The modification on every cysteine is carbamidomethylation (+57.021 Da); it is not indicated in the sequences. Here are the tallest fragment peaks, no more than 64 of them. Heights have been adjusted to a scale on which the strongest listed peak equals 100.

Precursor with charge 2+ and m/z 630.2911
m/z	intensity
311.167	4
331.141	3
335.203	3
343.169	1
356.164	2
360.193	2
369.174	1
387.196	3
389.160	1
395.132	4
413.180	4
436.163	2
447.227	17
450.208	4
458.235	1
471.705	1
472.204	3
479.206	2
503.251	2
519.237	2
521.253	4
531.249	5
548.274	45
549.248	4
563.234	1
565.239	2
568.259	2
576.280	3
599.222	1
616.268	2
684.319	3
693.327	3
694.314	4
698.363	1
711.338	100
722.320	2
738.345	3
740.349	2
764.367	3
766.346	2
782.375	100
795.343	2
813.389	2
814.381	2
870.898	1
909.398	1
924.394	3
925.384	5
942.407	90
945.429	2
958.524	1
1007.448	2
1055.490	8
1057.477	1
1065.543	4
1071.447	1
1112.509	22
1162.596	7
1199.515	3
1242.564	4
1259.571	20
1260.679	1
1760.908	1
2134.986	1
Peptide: FGLCAYTSQGR (near certain, 99%)
PTMs: only the fixed ones
Calculated mass: 1258.5765 Da
Error: -7.0 ppm
Share of listed intensity explained: 82%
Cleavages seen: 8 of 10
Species: Mus musculus
Order taken from the database: Q9-R11
Assigned peaks: internal GLC at 331.141, y3-NH3 at 343.169, y3 at 360.193, y4 at 447.227, y8^2 at 471.705, y9-H2O^2 at 519.237, a5 at 521.253, y5-NH3 at 531.249, y5 at 548.274, b5 at 549.248, y6-H2O at 693.327, y6-NH3 at 694.314, y6 at 711.338, y7-H2O at 764.367, y7 at 782.375, b7-H2O at 795.343, y8-H2O at 924.394, y8-NH3 at 925.384, y8 at 942.407, y9 at 1055.490, y10 at 1112.509, prec at 1259.571

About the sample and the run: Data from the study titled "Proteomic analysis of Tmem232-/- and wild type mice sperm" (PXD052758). The sample is from Mus musculus. Sample conditions: material: sperm from caudal epididymis; time: 8 weeks old; multiplexed genotypes: Tmem232 knockout and wild type. Cleaved with trypsin. These spectra were measured on timsTOF Pro. Charge deconvolution was applied to those fragments whose charge was readable.